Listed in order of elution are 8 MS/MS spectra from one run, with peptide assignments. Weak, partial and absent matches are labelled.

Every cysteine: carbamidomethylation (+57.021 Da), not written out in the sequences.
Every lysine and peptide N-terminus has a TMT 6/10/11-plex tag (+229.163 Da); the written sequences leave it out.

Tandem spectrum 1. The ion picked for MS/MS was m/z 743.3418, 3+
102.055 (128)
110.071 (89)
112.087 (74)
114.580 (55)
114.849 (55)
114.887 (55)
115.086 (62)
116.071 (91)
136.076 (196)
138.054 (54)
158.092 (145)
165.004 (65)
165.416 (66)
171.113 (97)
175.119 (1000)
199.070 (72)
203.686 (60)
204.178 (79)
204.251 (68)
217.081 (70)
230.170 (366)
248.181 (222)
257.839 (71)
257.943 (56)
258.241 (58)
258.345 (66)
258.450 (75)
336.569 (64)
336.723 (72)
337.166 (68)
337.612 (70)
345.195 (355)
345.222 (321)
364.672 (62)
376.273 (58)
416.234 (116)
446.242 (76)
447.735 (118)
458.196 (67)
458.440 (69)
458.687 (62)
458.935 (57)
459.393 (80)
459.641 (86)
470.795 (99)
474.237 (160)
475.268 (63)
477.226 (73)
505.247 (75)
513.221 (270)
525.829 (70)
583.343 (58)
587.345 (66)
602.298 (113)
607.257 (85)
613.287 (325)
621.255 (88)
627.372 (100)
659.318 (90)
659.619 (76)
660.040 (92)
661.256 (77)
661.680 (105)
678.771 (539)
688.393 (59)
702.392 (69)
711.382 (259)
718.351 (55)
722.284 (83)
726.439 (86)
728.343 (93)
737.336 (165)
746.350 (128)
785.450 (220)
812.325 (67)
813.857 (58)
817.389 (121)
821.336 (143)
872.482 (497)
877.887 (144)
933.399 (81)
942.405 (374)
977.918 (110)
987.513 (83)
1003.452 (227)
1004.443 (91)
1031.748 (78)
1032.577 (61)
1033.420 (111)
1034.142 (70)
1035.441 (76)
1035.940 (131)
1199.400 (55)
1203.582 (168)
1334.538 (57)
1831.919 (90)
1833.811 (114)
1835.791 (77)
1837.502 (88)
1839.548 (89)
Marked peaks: -
Peptide: no confident match

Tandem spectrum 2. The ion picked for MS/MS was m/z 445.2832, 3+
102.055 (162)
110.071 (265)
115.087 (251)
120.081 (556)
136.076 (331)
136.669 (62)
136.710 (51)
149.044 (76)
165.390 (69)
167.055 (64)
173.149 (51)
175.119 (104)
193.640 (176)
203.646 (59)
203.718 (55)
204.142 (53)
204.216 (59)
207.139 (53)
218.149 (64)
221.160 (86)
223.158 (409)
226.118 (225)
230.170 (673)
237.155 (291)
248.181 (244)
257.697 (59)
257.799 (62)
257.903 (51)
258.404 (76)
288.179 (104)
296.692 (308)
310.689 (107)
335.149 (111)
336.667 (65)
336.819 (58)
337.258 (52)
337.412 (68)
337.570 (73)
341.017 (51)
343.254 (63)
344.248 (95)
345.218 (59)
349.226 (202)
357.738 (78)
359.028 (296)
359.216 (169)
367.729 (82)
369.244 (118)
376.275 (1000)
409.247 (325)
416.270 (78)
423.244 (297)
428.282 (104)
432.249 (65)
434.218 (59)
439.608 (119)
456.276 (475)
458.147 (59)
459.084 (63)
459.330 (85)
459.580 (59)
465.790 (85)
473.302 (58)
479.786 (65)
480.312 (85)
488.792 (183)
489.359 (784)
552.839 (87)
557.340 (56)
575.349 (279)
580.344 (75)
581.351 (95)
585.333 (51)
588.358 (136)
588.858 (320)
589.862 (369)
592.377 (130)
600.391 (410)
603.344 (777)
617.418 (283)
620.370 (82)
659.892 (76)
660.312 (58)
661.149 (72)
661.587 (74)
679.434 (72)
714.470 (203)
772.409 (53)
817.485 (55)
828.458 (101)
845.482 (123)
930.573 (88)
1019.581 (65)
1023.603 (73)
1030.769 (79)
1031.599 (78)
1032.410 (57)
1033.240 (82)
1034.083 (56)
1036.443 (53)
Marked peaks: 376.275 -> y1 | 489.359 -> y2 | 617.418 -> y3 | 714.470 -> y4 | 357.738 -> y4++ | 193.640 -> b1++ | 473.302 -> b2 | 237.155 -> b2++ | 620.370 -> b3 | 310.689 -> b3++ | 359.216 -> b4++ | 845.482 -> b5 | 423.244 -> b5++ | 479.786 -> b6++ | 600.391 -> y3-NH3 | 349.226 -> y4-NH3++ | 456.276 -> b2-NH3 | 603.344 -> b3-NH3 | 828.458 -> b5-NH3 | 592.377 -> a3 | 817.485 -> a5 | 439.608 -> precursor-NH3+++ | 226.118 -> internal PQ | 120.081 -> imm(F) | 230.170 -> whole tag
Peptide: RSFPQLK (0.98)

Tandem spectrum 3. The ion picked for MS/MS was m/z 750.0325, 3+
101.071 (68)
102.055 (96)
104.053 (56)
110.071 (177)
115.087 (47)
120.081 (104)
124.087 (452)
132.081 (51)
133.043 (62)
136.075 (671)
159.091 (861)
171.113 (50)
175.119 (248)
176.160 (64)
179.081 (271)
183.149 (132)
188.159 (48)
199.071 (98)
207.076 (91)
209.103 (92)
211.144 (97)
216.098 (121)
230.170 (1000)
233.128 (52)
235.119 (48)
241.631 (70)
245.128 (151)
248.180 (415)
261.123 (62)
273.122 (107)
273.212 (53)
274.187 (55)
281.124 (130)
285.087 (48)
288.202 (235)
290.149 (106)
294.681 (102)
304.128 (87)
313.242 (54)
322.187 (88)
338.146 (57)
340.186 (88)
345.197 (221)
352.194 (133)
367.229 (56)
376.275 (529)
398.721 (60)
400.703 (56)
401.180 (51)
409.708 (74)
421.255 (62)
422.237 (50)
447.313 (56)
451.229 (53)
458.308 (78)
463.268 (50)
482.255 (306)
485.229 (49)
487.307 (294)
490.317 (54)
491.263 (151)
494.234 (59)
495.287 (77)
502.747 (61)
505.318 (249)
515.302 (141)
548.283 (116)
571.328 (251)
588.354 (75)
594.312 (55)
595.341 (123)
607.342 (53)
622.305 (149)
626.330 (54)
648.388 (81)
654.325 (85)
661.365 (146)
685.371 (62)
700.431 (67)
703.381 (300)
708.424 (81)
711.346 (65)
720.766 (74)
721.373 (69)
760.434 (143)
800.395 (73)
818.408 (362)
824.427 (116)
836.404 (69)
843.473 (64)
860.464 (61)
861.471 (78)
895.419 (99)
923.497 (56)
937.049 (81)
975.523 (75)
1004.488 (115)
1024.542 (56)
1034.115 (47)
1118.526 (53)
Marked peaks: 175.119 -> y1 | 274.187 -> y2 | 458.308 -> y4 | 700.431 -> y6 | 860.464 -> y7 | 491.263 -> b3 | 622.305 -> b4 | 721.373 -> b5 | 836.404 -> b6 | 463.268 -> a3 | 594.312 -> a4 | 102.055 -> imm(E) | 104.053 -> imm(M) | 133.043 -> imm(C(cam)) | 136.075 -> imm(Y) | 230.170 -> whole tag | 861.471 -> y7 13C
Peptide: SSSMVDGENSYCLEAIVR at M+2 (0.65)

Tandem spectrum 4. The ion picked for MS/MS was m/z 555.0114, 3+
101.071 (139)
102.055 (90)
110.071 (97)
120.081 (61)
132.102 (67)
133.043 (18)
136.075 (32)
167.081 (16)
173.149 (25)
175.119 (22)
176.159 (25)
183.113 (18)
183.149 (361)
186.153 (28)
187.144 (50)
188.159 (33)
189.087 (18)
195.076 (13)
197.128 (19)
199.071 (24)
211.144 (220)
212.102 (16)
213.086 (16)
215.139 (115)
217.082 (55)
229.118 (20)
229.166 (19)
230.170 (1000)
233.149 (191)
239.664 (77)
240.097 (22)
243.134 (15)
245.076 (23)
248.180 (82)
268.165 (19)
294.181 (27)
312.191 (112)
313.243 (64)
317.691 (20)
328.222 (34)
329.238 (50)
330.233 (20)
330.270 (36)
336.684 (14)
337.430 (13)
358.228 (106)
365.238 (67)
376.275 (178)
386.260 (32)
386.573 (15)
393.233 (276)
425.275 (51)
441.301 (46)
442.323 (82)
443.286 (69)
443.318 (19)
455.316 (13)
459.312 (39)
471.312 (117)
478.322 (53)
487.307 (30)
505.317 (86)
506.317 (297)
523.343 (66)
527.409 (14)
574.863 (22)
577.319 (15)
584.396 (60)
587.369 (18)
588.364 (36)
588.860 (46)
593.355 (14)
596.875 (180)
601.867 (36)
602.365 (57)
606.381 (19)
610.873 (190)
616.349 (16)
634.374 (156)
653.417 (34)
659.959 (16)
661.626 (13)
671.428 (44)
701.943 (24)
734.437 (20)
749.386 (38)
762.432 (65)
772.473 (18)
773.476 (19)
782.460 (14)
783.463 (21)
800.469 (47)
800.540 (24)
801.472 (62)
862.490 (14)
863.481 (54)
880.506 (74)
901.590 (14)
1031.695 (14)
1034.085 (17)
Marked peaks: 132.102 -> y1 | 233.149 -> y2 | 443.286 -> y4 | 800.540 -> y5 | 901.590 -> y6 | 386.573 -> y8+++ | 393.233 -> b1 | 506.317 -> b2 | 634.374 -> b3 | 762.432 -> b4 | 863.481 -> b5 | 610.873 -> b6++ | 215.139 -> y2-H2O | 328.222 -> y3-H2O | 425.275 -> y4-H2O | 601.867 -> b6-H2O++ | 602.365 -> b6-NH3++ | 365.238 -> a1 | 478.322 -> a2 | 606.381 -> a3 | 734.437 -> a4 | 294.181 -> internal PLT-H2O | 312.191 -> internal PLT | 587.369 -> internal QTK | 101.071 -> imm(Q) | 136.075 -> imm(Y) | 230.170 -> whole tag
Peptide: YIQQTKPLTL (0.99)

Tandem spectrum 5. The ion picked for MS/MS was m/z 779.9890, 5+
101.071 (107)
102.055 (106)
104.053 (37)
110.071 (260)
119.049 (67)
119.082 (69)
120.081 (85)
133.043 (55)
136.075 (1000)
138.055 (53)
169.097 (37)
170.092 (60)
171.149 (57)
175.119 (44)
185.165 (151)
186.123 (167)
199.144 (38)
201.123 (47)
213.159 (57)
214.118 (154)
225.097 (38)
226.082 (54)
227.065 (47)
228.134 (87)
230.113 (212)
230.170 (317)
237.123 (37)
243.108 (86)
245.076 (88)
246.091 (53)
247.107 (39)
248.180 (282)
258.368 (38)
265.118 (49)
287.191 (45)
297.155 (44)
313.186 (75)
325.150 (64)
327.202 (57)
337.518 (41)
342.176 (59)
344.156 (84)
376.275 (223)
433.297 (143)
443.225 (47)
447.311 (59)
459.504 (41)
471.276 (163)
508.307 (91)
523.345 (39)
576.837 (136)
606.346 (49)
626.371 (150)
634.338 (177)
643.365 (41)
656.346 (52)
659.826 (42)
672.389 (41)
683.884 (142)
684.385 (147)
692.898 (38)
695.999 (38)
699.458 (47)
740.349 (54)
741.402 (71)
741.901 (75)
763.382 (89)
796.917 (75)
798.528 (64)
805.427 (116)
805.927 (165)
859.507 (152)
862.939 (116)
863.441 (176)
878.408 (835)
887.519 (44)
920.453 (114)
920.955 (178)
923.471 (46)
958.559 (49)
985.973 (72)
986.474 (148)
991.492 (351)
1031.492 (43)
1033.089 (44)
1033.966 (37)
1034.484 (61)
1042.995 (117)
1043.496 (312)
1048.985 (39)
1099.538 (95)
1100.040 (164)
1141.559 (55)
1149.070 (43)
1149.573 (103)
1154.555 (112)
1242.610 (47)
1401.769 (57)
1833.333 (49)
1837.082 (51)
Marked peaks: 376.275 -> y1 | 433.297 -> y2 | 859.507 -> y6 | 508.307 -> y7++ | 576.837 -> y8++ | 626.371 -> y9++ | 683.884 -> y10++ | 741.402 -> y11++ | 805.427 -> y12++ | 862.939 -> y13++ | 920.453 -> y14++ | 985.973 -> y15++ | 1042.995 -> y16++ | 1099.538 -> y17++ | 1149.070 -> y18++ | 1141.559 -> y27+++ | 287.191 -> b1 | 471.276 -> b3 | 634.338 -> b4 | 763.382 -> b5 | 878.408 -> b6 | 991.492 -> b7 | 1154.555 -> b8 | 796.917 -> y12-NH3++ | 1034.484 -> y16-NH3++ | 606.346 -> a4 | 171.149 -> internal VV-CO | 185.165 -> internal VI-CO | 186.123 -> internal NV-CO | 199.144 -> internal VV | 201.123 -> internal SL | 213.159 -> internal VI | 214.118 -> internal NV | 227.065 -> internal ED-H2O | 228.134 -> internal IN | 230.113 -> internal TQ | 237.123 -> internal YT-CO | 243.108 -> internal QN | 245.076 -> internal ED | 246.091 -> internal NM | 247.107 -> internal YT-H2O | 265.118 -> internal YT | 313.186 -> internal NVV | 327.202 -> internal VIN | 342.176 -> internal QNV | 344.156 -> internal TQN | 443.225 -> internal TQNV | 101.071 -> imm(Q) | 102.055 -> imm(E) | 104.053 -> imm(M) | 110.071 -> imm(H) | 136.075 -> imm(Y) | 230.170 -> whole tag | 684.385 -> y10++ 13C | 741.901 -> y11++ 13C | 805.927 -> y12++ 13C | 863.441 -> y13++ 13C | 920.955 -> y14++ 13C | 986.474 -> y15++ 13C | 1043.496 -> y16++ 13C | 1100.040 -> y17++ 13C | 1149.573 -> y18++ 13C
Peptide: GPSYEDLYTQNVVINMDDQDDVHRPSLEGK at M+3 (0.95)

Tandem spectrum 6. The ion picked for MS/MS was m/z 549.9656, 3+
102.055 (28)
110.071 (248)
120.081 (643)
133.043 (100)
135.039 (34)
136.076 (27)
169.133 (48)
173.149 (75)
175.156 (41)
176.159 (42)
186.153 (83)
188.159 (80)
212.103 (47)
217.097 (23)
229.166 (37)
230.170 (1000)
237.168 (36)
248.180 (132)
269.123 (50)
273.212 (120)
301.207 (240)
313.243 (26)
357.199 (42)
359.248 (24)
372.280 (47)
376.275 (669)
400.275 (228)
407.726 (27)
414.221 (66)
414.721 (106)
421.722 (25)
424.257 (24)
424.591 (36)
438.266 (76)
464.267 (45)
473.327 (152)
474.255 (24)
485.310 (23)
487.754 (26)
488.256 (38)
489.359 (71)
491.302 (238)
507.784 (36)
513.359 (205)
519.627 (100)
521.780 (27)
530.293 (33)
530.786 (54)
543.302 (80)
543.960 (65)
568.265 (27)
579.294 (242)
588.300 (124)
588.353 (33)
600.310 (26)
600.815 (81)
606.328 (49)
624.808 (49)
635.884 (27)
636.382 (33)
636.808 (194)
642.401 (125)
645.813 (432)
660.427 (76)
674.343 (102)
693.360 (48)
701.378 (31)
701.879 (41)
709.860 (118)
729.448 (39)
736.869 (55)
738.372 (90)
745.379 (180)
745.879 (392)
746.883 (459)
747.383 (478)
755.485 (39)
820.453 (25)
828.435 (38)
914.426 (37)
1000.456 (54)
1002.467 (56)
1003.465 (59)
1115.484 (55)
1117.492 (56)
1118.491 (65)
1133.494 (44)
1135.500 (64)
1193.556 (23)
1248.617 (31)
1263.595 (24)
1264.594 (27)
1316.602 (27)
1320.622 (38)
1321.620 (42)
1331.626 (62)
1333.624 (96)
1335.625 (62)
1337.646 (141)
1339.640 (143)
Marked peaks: -
Peptide: not identified

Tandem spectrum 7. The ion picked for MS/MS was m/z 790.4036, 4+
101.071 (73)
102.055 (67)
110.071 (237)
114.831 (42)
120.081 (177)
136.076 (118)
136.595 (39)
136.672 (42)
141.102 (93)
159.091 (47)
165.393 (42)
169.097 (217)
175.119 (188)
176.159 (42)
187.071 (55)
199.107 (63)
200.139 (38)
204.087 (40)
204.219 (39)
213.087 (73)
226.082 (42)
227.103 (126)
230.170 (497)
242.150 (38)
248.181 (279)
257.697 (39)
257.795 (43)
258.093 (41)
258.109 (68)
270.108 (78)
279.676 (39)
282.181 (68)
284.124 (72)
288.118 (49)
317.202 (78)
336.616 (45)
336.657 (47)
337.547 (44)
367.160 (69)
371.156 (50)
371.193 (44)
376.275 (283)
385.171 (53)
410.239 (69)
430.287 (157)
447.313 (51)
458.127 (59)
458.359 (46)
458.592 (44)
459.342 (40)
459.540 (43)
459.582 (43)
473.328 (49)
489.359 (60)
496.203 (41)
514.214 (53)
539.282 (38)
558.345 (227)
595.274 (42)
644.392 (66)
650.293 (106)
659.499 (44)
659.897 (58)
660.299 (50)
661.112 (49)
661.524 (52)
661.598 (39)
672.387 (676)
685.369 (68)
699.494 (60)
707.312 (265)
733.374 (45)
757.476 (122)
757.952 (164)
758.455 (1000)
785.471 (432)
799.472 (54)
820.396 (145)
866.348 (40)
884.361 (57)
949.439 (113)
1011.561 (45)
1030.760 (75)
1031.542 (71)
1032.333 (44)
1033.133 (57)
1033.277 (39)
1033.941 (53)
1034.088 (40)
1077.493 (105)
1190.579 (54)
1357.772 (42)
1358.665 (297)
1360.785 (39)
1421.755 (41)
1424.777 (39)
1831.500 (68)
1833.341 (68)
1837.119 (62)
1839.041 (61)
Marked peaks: 175.119 -> y1 | 650.293 -> y5 | 707.312 -> y6 | 820.396 -> y7 | 949.439 -> y8 | 1077.493 -> y9 | 1190.579 -> y10 | 1358.665 -> y12 | 317.202 -> b1 | 430.287 -> b2 | 558.345 -> b3 | 672.387 -> b4 | 785.471 -> b5 | 1011.561 -> b7 | 644.392 -> a4 | 757.476 -> a5 | 270.108 -> internal EGT-H2O | 282.181 -> internal IPA | 284.124 -> internal PEG | 288.118 -> internal EGT | 371.193 -> internal LQE | 385.171 -> internal PEGT | 410.239 -> internal PALQ | 514.214 -> internal PEGTE | 539.282 -> internal PALQE | 101.071 -> imm(Q) | 102.055 -> imm(E) | 230.170 -> whole tag
Peptide: SIQNIPEGTETGETIPALQEIGSMQER at M+1 (0.99)

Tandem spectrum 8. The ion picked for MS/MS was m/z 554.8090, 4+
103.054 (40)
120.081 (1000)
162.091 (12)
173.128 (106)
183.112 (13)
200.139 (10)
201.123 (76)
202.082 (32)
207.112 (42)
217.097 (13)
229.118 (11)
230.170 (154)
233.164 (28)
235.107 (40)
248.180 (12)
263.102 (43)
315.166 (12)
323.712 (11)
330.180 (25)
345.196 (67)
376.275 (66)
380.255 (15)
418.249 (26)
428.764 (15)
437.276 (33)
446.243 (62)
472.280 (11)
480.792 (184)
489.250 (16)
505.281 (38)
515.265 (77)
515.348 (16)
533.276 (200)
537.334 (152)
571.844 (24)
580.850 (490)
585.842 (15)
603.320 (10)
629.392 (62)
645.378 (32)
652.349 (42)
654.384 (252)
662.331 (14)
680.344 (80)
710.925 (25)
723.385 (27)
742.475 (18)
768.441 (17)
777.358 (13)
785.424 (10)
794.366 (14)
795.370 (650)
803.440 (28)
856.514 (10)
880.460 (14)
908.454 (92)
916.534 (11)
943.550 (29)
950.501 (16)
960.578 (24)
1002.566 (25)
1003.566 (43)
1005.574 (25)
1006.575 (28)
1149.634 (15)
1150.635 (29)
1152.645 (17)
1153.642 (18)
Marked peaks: 376.275 -> y1 | 323.712 -> y3++ | 380.255 -> y4++ | 437.276 -> y5++ | 960.578 -> y6 | 480.792 -> y6++ | 537.334 -> y7++ | 580.850 -> y8++ | 654.384 -> y9++ | 710.925 -> y10++ | 768.441 -> y11++ | 345.196 -> b1 | 446.243 -> b2 | 533.276 -> b3 | 680.344 -> b4 | 795.370 -> b5 | 908.454 -> b6 | 515.348 -> y2-NH3 | 629.392 -> y3-NH3 | 742.475 -> y4-NH3 | 856.514 -> y5-NH3 | 428.764 -> y5-NH3++ | 943.550 -> y6-NH3 | 472.280 -> y6-NH3++ | 571.844 -> y8-H2O++ | 645.378 -> y9-H2O++ | 515.265 -> b3-H2O | 662.331 -> b4-H2O | 777.358 -> b5-H2O | 418.249 -> a2 | 505.281 -> a3 | 652.349 -> a4 | 880.460 -> a6 | 173.128 -> internal SI-CO | 183.112 -> internal SI-H2O | 201.123 -> internal SI | 202.082 -> internal SN | 207.112 -> internal SF-CO | 217.097 -> internal SF-H2O | 229.118 -> internal DL | 235.107 -> internal SF | 263.102 -> internal FD | 315.166 -> internal ISN | 120.081 -> imm(F) | 230.170 -> whole tag
Peptide: DTSFDLFSISNINRK at M+1 (0.99)

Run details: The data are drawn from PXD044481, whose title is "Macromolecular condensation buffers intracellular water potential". The sample originates from Mus musculus. Experimental condition: material: primary lung fibroblasts; tmt channels: control, hypoosmotic, hyperosmotic, low temperature, high temperature (duplicates) mixed in one run. Protease: trypsin. Fragmentation by HCD; spectra measured on Q Exactive.